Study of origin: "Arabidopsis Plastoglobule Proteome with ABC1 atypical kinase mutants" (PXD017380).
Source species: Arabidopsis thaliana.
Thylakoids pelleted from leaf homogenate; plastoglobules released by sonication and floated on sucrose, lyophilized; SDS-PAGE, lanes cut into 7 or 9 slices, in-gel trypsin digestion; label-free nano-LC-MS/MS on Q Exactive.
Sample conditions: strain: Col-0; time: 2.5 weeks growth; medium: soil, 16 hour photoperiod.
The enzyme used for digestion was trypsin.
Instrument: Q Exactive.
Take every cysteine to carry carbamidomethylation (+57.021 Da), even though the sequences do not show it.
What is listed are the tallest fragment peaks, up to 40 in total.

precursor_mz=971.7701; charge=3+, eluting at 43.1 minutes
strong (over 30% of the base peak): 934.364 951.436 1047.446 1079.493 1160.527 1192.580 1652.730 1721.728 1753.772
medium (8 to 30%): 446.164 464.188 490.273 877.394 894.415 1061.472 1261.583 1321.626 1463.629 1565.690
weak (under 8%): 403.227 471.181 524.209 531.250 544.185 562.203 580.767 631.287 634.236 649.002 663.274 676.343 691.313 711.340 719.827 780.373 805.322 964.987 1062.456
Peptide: HYYPDEELITSDEELQGW[+31.9898]WSEVR (80%); else HYYPDEELITSDEELQGWW[+31.9898]SEVR (10%)
Precursor neutral mass: 2912.288 Da
Assigned peaks for the leading candidate:
y7: 951.436
y8: 1079.493
b9: 1160.527
b8: 1047.446
y14: 1753.772
b14: 1721.728
y9: 1192.580
b7: 934.364
y13: 1652.730
y10: 1321.626
y12: 1565.690
y8-H2O: 1061.472
b12: 1463.629
b10: 1261.583
b3: 464.188
y14^2+: 877.394
y6: 894.415
b6: 805.322
y8-NH3: 1062.456
b10^2+: 631.287
y3: 403.227
y8-H2O^2+: 531.250
y5: 676.343
b9^2+: 580.767